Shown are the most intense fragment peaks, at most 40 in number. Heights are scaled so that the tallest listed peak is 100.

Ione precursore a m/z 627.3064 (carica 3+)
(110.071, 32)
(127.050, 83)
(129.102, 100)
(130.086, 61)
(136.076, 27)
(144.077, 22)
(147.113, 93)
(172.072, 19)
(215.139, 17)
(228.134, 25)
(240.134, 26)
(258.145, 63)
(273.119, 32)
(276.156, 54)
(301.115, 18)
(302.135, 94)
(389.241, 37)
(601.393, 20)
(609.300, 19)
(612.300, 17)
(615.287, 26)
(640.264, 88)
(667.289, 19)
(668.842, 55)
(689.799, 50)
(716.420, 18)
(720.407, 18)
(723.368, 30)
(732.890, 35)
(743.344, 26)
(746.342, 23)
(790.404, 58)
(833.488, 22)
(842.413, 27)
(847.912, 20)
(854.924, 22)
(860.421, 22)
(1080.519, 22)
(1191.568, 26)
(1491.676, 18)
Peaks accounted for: nothing assigned
Interpretation: unknown

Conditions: Sample source (organism): Borreliella burgdorferi. Experimental condition: run type: fraction series; strain: B31-5A4; extract: total proteome, high pH reversed-phase fractionation; fraction: fraction 6.